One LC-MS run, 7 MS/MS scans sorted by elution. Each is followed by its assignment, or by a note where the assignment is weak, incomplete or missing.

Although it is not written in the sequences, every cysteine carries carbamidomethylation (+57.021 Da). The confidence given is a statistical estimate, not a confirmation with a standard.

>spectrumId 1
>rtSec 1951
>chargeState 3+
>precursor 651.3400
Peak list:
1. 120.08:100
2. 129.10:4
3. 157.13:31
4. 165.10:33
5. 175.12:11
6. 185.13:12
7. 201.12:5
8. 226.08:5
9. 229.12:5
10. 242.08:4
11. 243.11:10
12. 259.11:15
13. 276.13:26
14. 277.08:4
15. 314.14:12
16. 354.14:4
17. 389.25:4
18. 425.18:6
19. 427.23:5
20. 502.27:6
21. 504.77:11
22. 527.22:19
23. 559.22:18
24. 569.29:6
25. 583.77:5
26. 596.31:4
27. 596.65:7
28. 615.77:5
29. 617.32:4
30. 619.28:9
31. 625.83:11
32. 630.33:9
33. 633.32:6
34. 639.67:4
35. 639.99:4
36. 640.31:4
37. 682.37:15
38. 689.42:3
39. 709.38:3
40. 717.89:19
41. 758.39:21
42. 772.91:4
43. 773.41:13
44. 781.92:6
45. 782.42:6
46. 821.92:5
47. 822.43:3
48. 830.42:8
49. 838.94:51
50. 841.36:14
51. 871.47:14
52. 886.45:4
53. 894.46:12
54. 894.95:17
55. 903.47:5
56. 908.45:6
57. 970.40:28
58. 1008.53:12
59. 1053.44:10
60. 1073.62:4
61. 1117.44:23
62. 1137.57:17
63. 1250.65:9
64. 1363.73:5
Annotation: 120.08 = imm F | 838.94 = y14++ | 157.13 = AL-CO internal | 276.13 = b2 | 758.39 = y6 | 717.89 = y12++ | 1137.57 = y9 | 682.37 = y11++ | 259.11 = b2-NH3 | 871.47 = y7 | 773.41 = y13-NH3++ | 314.14 = NQA internal | 185.13 = AL internal | 1008.53 = y8 | 894.46 = y15-NH3++ | 175.12 = y1 | 504.77 = y8++ | 625.83 = y10++ | 243.11 = QN internal | 1250.65 = y10 | 630.33 = y5 | 830.42 = y14-NH3++ | 782.42 = y13++ isotope | 569.29 = y9++ | 502.27 = y4 | 781.92 = y13++ | 427.23 = NQAL internal | 1363.73 = y11 | 772.91 = y13-H2O++ | 617.32 = y10-NH3++ | 709.38 = y12-NH3++
Sequence: FQNQALIEHLQQAQQR [near certain, 99%]

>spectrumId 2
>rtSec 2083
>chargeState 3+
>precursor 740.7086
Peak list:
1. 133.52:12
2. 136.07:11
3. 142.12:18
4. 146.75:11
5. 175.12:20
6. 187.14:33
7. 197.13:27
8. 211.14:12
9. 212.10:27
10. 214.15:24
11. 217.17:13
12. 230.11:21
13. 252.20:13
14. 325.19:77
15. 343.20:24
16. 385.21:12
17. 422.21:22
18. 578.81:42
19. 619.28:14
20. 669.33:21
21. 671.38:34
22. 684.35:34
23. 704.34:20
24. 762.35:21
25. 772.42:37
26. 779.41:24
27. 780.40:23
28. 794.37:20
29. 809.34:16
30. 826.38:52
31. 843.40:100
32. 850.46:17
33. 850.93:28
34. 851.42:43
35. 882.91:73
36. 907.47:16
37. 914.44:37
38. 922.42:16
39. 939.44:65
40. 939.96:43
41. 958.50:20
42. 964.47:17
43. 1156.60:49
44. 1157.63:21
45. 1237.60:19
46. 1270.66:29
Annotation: 843.40 = y7 | 325.19 = b3-H2O | 882.91 = y16++ | 939.44 = y17++ | 826.38 = y15++ | 851.42 = b16-NH3++ | 914.44 = y8 | 187.14 = a2 | 850.93 = b16-H2O++ | 212.10 = TQ-H2O internal | 197.13 = b2-H2O | 779.41 = y7-CH4SO | 343.20 = b3 | 422.21 = y7++ | 230.11 = TQ internal | 669.33 = y18+++ | 704.34 = y13++ | 175.12 = y1 | 619.28 = y11++
Sequence: LTQILEDAVGEHAPPM[Oxidation]VNNR [very likely, 90%]

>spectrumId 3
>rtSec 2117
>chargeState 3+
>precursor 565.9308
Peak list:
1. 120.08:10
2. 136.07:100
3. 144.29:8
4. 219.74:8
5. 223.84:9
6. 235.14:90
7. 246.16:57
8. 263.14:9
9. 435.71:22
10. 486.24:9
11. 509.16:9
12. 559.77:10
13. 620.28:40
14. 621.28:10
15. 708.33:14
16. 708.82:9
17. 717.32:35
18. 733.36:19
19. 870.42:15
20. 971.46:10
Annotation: 136.07 = imm Y | 235.14 = a2 | 246.16 = y2 | 620.28 = y6 | 717.32 = y13++ | 435.71 = y8++ | 733.36 = y7 | 870.42 = y8 | 708.33 = y13-H2O++ | 971.46 = y9 | 120.08 = imm F | 559.77 = y10++ | 708.82 = y13-NH3++ | 263.14 = b2 | 486.24 = y9++
Sequence: YVEADFTHIGAMDAR [near certain, 99%]

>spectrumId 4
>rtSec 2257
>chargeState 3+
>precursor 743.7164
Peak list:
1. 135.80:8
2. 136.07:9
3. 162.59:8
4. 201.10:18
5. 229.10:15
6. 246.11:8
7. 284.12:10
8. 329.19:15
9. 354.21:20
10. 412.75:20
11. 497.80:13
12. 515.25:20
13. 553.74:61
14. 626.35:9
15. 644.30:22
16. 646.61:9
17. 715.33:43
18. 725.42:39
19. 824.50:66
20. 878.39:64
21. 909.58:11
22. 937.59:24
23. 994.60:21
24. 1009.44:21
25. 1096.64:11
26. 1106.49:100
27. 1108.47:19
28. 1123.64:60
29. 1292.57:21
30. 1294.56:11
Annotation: 1106.49 = y10 | 824.50 = b8 | 878.39 = y8 | 553.74 = y10++ | 1123.64 = b11 | 715.33 = y7 | 725.42 = b7 | 937.59 = b9 | 644.30 = y6 | 994.60 = b10 | 1009.44 = y9 | 1292.57 = y12 | 412.75 = b8++ | 515.25 = y5 | 354.21 = b7-H2O++ | 201.10 = PM-CO internal | 229.10 = PM internal | 329.19 = y3 | 497.80 = b10++ | 909.58 = a9 | 284.12 = GEP internal | 136.07 = imm Y | 626.35 = b6
Sequence: RPGTITVVIGEPMYAEGEGPR [near certain, 99%]

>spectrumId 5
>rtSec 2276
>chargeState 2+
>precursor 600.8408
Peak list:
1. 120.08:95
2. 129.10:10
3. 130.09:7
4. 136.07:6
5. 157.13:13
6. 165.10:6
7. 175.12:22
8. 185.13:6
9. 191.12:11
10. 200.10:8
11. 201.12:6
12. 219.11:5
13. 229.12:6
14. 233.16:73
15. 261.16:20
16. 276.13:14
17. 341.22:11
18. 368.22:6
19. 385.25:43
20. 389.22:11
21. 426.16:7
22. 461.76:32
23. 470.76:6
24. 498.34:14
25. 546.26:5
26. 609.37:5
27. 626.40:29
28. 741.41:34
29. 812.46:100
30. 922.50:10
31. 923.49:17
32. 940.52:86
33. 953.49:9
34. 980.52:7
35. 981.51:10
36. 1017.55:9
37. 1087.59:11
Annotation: 812.46 = y7 | 120.08 = imm F | 940.52 = y8 | 233.16 = a2 | 385.25 = y3 | 741.41 = y6 | 461.76 = y8-H2O++ | 626.40 = y5 | 175.12 = y1 | 261.16 = b2 | 923.49 = y8-NH3 | 276.13 = FQ internal | 498.34 = y4 | 389.22 = b3 | 1087.59 = y9 | 922.50 = y8-H2O | 200.10 = QA internal | 470.76 = y8++ | 368.22 = y3-NH3 | 609.37 = y5-NH3
Sequence: LFQADQLPLR [near certain, 99%]

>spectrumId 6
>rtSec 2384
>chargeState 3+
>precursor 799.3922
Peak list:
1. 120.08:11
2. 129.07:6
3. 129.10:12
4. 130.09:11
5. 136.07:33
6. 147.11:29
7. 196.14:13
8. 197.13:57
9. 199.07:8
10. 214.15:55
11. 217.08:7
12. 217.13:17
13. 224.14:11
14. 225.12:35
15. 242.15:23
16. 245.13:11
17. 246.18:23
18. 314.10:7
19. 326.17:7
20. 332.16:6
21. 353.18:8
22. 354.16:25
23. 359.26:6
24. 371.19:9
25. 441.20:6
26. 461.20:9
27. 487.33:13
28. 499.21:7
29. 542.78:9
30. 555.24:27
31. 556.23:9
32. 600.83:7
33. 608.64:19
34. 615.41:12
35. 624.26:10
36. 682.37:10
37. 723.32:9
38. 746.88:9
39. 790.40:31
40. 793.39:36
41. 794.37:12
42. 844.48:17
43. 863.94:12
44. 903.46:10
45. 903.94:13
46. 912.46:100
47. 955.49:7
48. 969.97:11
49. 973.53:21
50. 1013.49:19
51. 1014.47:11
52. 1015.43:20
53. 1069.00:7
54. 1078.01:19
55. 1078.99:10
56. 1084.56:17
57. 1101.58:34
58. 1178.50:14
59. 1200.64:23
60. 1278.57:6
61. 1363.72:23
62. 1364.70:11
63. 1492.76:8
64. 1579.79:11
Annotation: 912.46 = y16++ | 214.15 = a2 | 793.39 = precursor-H2O+++ | 225.12 = b2-NH3 | 1101.58 = y10 | 136.07 = imm Y | 790.40 = y14++ | 147.11 = y1 | 555.24 = b5-H2O | 354.16 = b3-NH3 | 246.18 = y2 | 1363.72 = y12 | 242.15 = b2 | 1200.64 = y11 | 973.53 = y9 | 1015.43 = b9-H2O | 1013.49 = y18++ | 1078.01 = y19++ | 1084.56 = y10-NH3 | 217.13 = PF-CO internal | 844.48 = y8 | 1178.50 = b10-H2O | 487.33 = y5 | 903.94 = y16-NH3++ | 129.10 = y1-H2O | 863.94 = y15++ | 615.41 = y6 | 969.97 = y17++ | 1579.79 = y14 | 130.09 = y1-NH3 | 245.13 = PF internal | 224.14 = b2-H2O | 120.08 = imm F | 682.37 = y12++ | 903.46 = y16-H2O++ | 371.19 = b3 | 746.88 = y13++ | 542.78 = y10-NH3++ | 461.20 = PFSE internal | 1492.76 = y13 | 199.07 = ES-H2O internal | 353.18 = b3-H2O | 217.08 = ES internal | 600.83 = y11++ | 1069.00 = y19-H2O++ | 359.26 = y3 | 129.07 = GA internal | 332.16 = PFS internal | 441.20 = b4-NH3
Sequence: QLESDPFSEYVQENDKGAIVK [near certain, 99%]

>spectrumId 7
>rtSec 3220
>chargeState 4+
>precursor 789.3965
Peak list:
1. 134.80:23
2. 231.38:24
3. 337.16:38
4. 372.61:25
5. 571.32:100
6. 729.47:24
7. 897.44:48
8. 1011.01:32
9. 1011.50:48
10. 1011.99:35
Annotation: 571.32 = y5 | 1011.50 = y18++ isotope | 897.44 = y16++ | 337.16 = b3 | 1011.01 = y18++
Sequence: AHQPINTDGSINLEAWLDHAVSVDPALDR [toss-up, 60%]

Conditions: Digestion: trypsin. Instrument: Orbitrap Exploris 480 (fragmentation by HCD).